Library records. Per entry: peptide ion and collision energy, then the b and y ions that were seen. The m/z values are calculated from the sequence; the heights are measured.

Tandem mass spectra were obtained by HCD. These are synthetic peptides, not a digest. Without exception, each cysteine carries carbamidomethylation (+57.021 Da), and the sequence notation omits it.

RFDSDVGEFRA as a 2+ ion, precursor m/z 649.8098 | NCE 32
(304.18;9) = b2
(389.18;3) = b7²⁺
(393.22;83) = y3
(419.20;69) = b3
(506.24;7) = b4
(579.29;11) = y5
(605.29;26) = b10²⁺
(621.26;100) = b5
(678.36;91) = y6
(720.33;15) = b6
(777.35;21) = b7
(793.38;6) = y7
(880.42;59) = y8
(906.40;91) = b8
(995.44;16) = y9
(1053.46;14) = b9
(1142.51;17) = y10

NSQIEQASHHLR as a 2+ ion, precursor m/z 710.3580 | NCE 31
(175.12;17) = y1
(202.08;10) = b2
(288.20;15) = y2
(330.14;50) = b3
(425.26;25) = y3
(443.22;11) = b4
(489.25;7) = y8²⁺
(545.79;8) = y9²⁺
(562.32;16) = y4
(572.27;4) = b5
(609.82;8) = y10²⁺
(649.35;33) = y5
(653.34;18) = y11²⁺
(720.39;34) = y6
(848.45;43) = y7
(977.49;100) = y8
(995.45;4) = b9
(1090.58;58) = y9
(1132.51;5) = b10
(1218.63;9) = y10
(1245.60;3) = b11
(1305.67;2) = y11

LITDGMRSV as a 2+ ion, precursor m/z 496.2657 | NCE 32
(118.09;3) = y1
(205.12;7) = y2
(227.18;13) = b2
(361.22;1) = y3
(492.26;2) = y4
(549.28;35) = y5
(664.31;14) = y6
(765.36;100) = y7
(878.44;8) = y8